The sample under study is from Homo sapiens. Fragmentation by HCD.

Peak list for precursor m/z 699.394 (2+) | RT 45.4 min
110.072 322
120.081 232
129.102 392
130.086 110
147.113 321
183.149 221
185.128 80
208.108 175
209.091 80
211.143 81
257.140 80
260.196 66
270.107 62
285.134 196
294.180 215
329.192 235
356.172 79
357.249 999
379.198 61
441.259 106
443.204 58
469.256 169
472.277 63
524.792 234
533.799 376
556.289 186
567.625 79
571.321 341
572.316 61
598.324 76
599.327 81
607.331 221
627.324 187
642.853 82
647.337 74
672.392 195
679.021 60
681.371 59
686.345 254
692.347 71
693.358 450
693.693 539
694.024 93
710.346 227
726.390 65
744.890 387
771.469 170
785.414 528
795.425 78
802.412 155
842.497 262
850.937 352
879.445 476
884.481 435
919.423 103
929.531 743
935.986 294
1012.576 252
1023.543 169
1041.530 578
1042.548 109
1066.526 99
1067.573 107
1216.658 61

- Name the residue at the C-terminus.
  K, lysine.

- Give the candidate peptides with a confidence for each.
  IAFHSAVSLDPIK 99%

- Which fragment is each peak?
  147.11: y1
260.20: y2
357.25: y3
472.28: y4
672.39: y6
842.50: y8
929.53: y9
533.80: y10^2+
607.33: y11^2+
642.85: y12^2+
185.13: b2
469.26: b4
556.29: b5
627.32: b6
726.39: b7
1041.53: b10
129.10: y1-H2O
130.09: y1-NH3
524.79: y10-H2O^2+
598.32: y11-H2O^2+
441.26: a4
599.33: a6
183.15: PI-CO internal
211.14: PI internal
257.14: FH-CO internal
285.13: FH internal
356.17: AFH internal
443.20: AFHS internal
110.07: imm(H)
120.08: imm(F)